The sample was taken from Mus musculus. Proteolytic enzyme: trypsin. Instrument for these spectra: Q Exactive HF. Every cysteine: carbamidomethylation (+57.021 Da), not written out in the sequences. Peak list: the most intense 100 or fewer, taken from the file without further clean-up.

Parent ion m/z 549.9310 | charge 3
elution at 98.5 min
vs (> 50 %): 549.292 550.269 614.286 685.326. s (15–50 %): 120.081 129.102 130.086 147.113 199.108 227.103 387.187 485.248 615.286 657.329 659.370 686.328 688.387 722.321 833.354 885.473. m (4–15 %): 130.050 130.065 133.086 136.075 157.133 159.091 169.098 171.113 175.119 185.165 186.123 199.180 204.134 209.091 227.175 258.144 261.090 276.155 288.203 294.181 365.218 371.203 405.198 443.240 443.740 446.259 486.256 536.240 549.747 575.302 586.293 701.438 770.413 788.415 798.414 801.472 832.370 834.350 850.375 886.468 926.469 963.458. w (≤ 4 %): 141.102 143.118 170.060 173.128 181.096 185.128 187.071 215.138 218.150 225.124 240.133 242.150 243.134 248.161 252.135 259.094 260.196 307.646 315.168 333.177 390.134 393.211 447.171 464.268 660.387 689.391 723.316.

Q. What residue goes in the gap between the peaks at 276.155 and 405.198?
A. The observed gap, 129.043, agrees with the residue mass of glutamate (E), 129.043.

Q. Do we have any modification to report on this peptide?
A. The answer is no.

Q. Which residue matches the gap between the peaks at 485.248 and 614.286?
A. The step is 129.038; glutamate (E) has residue mass 129.043 and matches it.

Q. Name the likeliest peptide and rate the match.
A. RDVNEAIQWMEEK
Confidence: 99%

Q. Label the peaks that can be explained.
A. 147.113 y1 | 276.155 y2 | 405.198 y3 | 536.240 y4 | 722.321 y5 | 850.375 y6 | 963.458 y7 | 371.203 b3 | 485.248 b4 | 614.286 b5 | 307.646 b5++ | 685.326 b6 | 798.414 b7 | 926.469 b8 | 129.102 y1-H2O | 130.086 y1-NH3 | 258.144 y2-H2O | 387.187 y3-H2O | 832.370 y6-H2O | 833.354 y6-NH3 | 586.293 a5 | 657.329 a6 | 770.413 a7 | 157.133 int AI-CO | 185.128 int AI | 242.150 int IQ | 259.094 int EE | 261.090 int ME | 390.134 int MEE | 447.171 int WME | 159.091 imm(W) | 486.256 b4 isotope | 615.286 b5 isotope | 686.328 b6 isotope | 834.350 y6-NH3 isotope

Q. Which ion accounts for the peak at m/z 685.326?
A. At m/z 685.326 the ion is b6, which denotes the first 6 residues (RDVNEA), charge 1+.

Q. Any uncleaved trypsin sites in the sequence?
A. 1 missed, following R1.